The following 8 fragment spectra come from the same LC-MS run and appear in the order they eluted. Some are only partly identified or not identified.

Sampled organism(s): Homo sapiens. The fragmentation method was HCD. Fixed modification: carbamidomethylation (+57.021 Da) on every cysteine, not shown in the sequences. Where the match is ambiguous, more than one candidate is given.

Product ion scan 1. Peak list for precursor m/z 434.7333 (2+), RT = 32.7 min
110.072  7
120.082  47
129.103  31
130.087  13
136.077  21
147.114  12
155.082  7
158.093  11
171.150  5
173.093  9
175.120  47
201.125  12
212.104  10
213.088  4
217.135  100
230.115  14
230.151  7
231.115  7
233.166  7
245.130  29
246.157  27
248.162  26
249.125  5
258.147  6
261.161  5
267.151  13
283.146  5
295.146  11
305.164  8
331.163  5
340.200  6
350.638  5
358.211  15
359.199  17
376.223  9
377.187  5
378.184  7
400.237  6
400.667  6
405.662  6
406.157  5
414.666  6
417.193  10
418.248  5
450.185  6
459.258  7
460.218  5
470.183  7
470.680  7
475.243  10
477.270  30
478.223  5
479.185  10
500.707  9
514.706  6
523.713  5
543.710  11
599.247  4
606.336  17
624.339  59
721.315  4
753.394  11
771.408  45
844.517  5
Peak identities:
ion	m/z
Imm-F	120.082
y1-H2O	129.103
y1-NH3	130.087
y1	147.114
int(TQ-H2O)	212.104
a2	217.135
int(TQ)	230.115
y2-H2O	230.151
int(FT-H2O)	231.115
b2	245.130
y2	248.162
int(FT)	249.125
int(FF-CO)	267.151
int(FF)	295.146
int(TQT)	331.163
y3-H2O	358.211
y3	376.223
int(FTQ)	377.187
y4-H2O	459.258
y4	477.270
y5	624.339
y6-H2O	753.394
y6	771.408
Call: PFFTQTK (firm)
Source protein: Cadherin-5 (CDH5, P33151) | Location: 256-262 | Species: Homo sapiens | Neutral mass: 867.452 Da

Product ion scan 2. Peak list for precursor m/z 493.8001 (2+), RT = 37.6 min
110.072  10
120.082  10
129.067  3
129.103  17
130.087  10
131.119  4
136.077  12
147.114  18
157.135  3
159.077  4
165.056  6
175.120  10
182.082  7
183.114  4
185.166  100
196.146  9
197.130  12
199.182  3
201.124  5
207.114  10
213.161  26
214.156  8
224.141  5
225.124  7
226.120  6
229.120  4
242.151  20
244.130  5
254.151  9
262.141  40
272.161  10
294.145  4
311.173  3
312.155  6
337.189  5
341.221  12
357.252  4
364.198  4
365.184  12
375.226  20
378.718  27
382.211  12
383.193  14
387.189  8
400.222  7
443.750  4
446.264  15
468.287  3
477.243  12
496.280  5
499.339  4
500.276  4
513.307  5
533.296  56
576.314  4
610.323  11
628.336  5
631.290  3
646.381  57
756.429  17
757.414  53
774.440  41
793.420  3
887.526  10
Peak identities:
ion	m/z
y1-H2O	129.103
y1-NH3	130.087
y1	147.114
int(SA)	159.077
int(IS-H2O)	183.114
a2	185.166
int(IS)	201.124
b2	213.161
int(LQ-CO)	214.156
int(ID)	229.120
int(LQ)	242.151
y2-H2O	244.130
int(ISA-H2O)	254.151
y2	262.141
int(ISA)	272.161
b3	341.221
y3	375.226
y7-H2O(2+)	378.718
int(SAID)	387.189
int(QISA)	400.222
y4	446.264
y5	533.296
y6	646.381
y7-H2O	756.429
y7-NH3	757.414
y7	774.440
y8	887.526
Call: VLQISAIDK (firm)
Source protein: Cadherin-5 (CDH5, P33151) | Location: 497-505 | Species: Homo sapiens | Neutral mass: 985.586 Da

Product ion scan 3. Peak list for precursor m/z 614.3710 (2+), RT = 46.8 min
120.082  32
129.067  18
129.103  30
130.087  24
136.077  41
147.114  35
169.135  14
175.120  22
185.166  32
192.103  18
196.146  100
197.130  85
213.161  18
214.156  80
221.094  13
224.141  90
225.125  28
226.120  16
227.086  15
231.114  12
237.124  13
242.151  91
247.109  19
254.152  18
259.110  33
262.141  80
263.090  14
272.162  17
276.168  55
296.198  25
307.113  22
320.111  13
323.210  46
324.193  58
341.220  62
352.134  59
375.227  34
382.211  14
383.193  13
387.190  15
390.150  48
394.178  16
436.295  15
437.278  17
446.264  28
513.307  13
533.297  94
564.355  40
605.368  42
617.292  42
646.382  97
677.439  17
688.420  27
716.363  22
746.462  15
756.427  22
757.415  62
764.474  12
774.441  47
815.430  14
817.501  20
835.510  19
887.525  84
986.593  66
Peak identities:
ion	m/z
y1-H2O	129.103
y1-NH3	130.087
y1	147.114
int(LV-CO)	185.166
int(LV)	213.161
a2	214.156
b2-H2O	224.141
b2-NH3	225.125
b2	242.151
int(ISA-H2O)	254.152
y2	262.141
int(ISA)	272.162
b3-H2O	323.210
b3-NH3	324.193
b3	341.220
y3	375.227
int(SAID)	387.190
b4-H2O	436.295
b4-NH3	437.278
y4	446.264
y5	533.297
b5-H2O	564.355
parent-H2O(2+)	605.368
y6	646.382
b6-H2O	677.439
y7-H2O	756.427
y7-NH3	757.415
b7-H2O	764.474
y7	774.441
b8-H2O	835.510
y8	887.525
y9	986.593
Call: QLVLQISAIDK (firm)
Source protein: Cadherin-5 (CDH5, P33151) | Location: 495-505 | Species: Homo sapiens | Neutral mass: 1226.727 Da

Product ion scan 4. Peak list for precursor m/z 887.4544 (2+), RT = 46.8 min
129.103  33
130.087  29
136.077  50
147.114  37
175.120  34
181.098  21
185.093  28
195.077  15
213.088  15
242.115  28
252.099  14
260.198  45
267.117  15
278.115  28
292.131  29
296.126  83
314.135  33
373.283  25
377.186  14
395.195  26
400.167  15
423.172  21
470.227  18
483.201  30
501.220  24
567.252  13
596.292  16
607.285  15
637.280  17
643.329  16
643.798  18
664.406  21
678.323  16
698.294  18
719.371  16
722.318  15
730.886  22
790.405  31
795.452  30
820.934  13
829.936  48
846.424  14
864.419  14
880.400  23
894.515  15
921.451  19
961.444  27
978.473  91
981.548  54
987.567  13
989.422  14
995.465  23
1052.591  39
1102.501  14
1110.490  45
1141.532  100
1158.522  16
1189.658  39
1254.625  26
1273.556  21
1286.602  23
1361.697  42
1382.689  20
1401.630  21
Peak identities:
ion	m/z
y1-H2O	129.103
y1-NH3	130.087
Imm-Y	136.077
y1	147.114
a2	185.093
b2-H2O	195.077
b2	213.088
y2	260.198
int(YQ)	292.131
b3-H2O	296.126
b3	314.135
y3	373.283
b4-H2O	395.195
int(MYQ)	423.172
b5	470.227
int(PTVGDH)	607.285
b12(2+)	637.280
y5	664.406
b7	722.318
y13(2+)	730.886
y6	795.452
y15-H2O(2+)	820.934
y15(2+)	829.936
y7	894.515
b10-H2O	961.444
y8	981.548
y9	1052.591
b11	1110.490
b12	1273.556
y12	1361.697
b13	1401.630
Call: DPTVGDHASVMYQILK (firm)
Source protein: Cadherin-5 (CDH5, P33151) | Location: 180-195 | Species: Homo sapiens | Neutral mass: 1772.894 Da

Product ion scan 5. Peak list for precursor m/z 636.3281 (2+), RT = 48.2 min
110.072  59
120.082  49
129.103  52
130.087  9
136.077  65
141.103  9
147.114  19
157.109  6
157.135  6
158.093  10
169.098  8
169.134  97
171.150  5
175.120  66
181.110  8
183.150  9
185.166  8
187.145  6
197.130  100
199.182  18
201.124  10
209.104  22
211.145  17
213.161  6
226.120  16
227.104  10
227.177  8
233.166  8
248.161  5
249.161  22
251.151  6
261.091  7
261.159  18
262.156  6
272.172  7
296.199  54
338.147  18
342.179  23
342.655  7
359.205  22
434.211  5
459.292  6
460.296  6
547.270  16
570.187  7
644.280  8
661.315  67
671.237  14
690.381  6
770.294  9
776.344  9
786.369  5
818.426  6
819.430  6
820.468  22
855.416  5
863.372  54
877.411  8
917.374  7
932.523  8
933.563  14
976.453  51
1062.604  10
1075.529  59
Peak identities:
ion	m/z
y1-H2O	157.109
y1-NH3	158.093
a2	169.134
y1	175.120
int(VI-CO)	185.166
b2	197.130
int(IS)	201.124
int(VI)	213.161
y2	262.156
b3	296.199
y3-NH3	342.179
y3	359.205
y5	547.270
y6-NH3	644.280
y6	661.315
y7	776.344
y8	863.372
y9	976.453
y10	1075.529
Call: PVVISDNGMPSR (firm)
Source protein: Cadherin-5 (CDH5, P33151) | Location: 554-565 | Species: Homo sapiens | Neutral mass: 1270.642 Da

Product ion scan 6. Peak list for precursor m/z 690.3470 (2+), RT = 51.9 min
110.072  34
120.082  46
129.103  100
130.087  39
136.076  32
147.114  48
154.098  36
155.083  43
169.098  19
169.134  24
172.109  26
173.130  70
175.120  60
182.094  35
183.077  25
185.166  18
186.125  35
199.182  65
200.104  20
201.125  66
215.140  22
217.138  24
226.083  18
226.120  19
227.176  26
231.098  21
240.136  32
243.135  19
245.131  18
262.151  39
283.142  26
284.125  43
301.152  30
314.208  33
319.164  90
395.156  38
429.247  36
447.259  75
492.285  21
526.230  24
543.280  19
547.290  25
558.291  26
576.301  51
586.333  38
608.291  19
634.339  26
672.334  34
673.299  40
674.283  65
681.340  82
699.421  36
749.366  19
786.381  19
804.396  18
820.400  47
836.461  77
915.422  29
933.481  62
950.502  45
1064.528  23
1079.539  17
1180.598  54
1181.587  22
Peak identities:
ion	m/z
Imm-F	120.082
y1-H2O	129.103
y1-NH3	130.087
y1	147.114
a2	172.109
b2-H2O	182.094
b2-NH3	183.077
int(KG)	186.125
b2	200.104
int(LE-CO)	215.140
int(TE)	231.098
int(LE)	243.135
b3-H2O	283.142
b3-NH3	284.125
b3	301.152
y3	319.164
y4-H2O	429.247
y4	447.259
b5-H2O	526.230
y5-H2O	558.291
y5	576.301
b11-H2O(2+)	608.291
b6-H2O	673.299
b6-NH3	674.283
parent-H2O(2+)	681.340
b7-H2O	786.381
b7	804.396
y7	836.461
b8-H2O	915.422
y8-NH3	933.481
y8	950.502
y9	1079.539
y10	1180.598
Call: QATENFLEKGDK (firm)
Source protein: Catenin alpha-1 (CTNNA1, P35221) | Location: 67-78 | Species: Homo sapiens | Neutral mass: 1378.679 Da

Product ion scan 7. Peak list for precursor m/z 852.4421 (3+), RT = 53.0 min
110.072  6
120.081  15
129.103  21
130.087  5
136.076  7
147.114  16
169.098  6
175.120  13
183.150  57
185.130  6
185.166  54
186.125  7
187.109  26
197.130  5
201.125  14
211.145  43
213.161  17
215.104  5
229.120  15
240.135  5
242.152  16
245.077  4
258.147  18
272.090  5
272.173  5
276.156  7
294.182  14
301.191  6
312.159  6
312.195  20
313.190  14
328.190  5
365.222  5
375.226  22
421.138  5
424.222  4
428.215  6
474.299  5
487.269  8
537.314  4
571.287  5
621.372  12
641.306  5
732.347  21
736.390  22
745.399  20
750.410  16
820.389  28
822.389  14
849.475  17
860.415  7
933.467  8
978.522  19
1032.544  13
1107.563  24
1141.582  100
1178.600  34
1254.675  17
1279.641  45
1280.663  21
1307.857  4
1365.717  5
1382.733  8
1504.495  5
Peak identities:
ion	m/z
Imm-F	120.081
y1-H2O	129.103
y1-NH3	130.087
y1	147.114
b2	242.152
y2-H2O	258.147
y2	276.156
int(PLT-H2O)	294.182
int(DVP)	312.159
int(PLT)	312.195
int(VVE)	328.190
y3	375.226
y4	474.299
y5	621.372
y13-H2O(2+)	736.390
y13(2+)	745.399
y6	750.410
y7	849.475
y8	978.522
y9	1107.563
y10	1178.600
y11	1279.641
Call: QLTSM[Oxidation]FKDVPLTAEEVEFVVEK (firm)
Source protein: Fanconi anemia group I protein (FANCI, Q9NVI1) | Location: 176-197 | Species: Homo sapiens | Neutral mass: 2554.304 Da

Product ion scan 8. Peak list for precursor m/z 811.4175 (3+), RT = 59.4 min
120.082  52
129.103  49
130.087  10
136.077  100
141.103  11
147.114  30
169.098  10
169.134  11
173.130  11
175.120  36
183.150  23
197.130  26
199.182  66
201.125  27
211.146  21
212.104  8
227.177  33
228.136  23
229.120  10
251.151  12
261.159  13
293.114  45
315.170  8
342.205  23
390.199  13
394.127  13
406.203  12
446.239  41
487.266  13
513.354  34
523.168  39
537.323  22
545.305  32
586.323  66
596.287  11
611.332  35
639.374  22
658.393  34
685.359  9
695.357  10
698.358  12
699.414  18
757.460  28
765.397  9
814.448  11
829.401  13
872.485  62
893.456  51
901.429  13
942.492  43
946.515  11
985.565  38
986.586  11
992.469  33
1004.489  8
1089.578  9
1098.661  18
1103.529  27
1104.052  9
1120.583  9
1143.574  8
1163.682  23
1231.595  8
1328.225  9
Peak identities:
ion	m/z
y1-H2O	129.103
y1-NH3	130.087
Imm-Y	136.077
y1	147.114
y2-NH3	201.125
y3-NH3	315.170
int(LID)	342.205
int(DDY)	394.127
y4	446.239
int(DDYE)	523.168
y5	545.305
b4-NH3	596.287
y6	658.393
y7	757.460
b13-H2O(2+)	829.401
y8	872.485
y9	985.565
y10	1098.661
b19(2+)	1143.574
Call: [Carbamyl]-RHLYAKDDYELIDVLVNNAK (fair); else RHLYAK[Carbamyl]DDYELIDVLVNNAK (speculative)
Source protein: Superkiller complex protein 3 (SKIC3, Q6PGP7) | Location: 1528-1547 | Species: Homo sapiens | Neutral mass: 2431.231 Da
Likely co-fragmented peptide: INLSEQTDITDLFGADLPVEGGK, charge 3, m/z 811.41; its peaks: b2 228.136, y3 261.159, y4 390.199, y6 586.323, b8 901.429, y10 942.492